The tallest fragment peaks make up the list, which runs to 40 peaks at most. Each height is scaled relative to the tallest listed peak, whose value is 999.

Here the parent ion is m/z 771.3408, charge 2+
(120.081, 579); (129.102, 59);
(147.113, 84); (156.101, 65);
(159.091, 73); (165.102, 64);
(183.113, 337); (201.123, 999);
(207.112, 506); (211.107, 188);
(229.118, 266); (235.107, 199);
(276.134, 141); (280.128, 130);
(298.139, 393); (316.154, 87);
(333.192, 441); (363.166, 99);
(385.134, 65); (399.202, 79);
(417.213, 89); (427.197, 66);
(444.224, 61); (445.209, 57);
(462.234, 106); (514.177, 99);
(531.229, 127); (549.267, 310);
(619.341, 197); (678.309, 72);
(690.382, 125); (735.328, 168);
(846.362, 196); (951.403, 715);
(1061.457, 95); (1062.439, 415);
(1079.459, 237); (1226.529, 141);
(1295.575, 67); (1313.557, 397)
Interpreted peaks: 147.113 [y(1) +K], 333.192 [y(2) +W], 462.234 [y(3) +E], 549.267 [y(4) +S], 735.328 [y(6) +GE], 951.403 [y(8) +ST(+27.99)], 1079.459 [y(9) +Q], 1226.529 [y(10) +F], 1313.557 [y(11) +S], 229.118 [b(2) +EV], 678.309 [b(6)], 129.102 [y(1)-H2O], 444.224 [y(3)-H2O], 1061.457 [y(9)-H2O], 531.229 [y(9)-H2O^2], 211.107 [b(2)-H2O], 298.139 [b(3)-H2O], 445.209 [b(4)-H2O], 846.362 [b(8)-H2O], 1062.439 [b(10)-H2O], 201.123 [a(2)], 207.112 [SF-CO internal], 235.107 [SF internal], 276.134 [FQ internal], 363.166 [SFQ internal], 120.081 [immonium F], 159.091 [immonium W]
Proposed peptide: EVSFQST(+27.99)GESEWK (55%); or EVSFQS(+27.99)TGESEWK (35%)
The peaks do not settle the modification site.
Protein: Complement component 1 Q subcomponent-binding protein, mitochondrial (C1QBP, Q07021)
Species: Homo sapiens
Measured neutral mass: 1540.667 Da

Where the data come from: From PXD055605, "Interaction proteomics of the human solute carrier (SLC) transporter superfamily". The sample was taken from Homo sapiens. Affinity purification–mass spectrometry map of protein interactors for about 400 human solute carrier transporters, each expressed as a doxycycline-inducible strep-HA-tagged bait in HEK 293 cells. This subset holds two biological replicate pulldowns of a single bait, SLC15A3. Sample details: strain: HEK 293 Jump In T-REx; material: cells; genotype: overexpression of strep-HA-tagged SLC15A3; treatment: doxycycline induction; dose: 1 µg/mL doxycycline; time: 24 h induction; medium: high-glucose DMEM with 10% FBS; extract: StrepTactin affinity purification. The proteins underwent trypsin digestion. Recorded with HCD fragmentation (instrument: Q Exactive).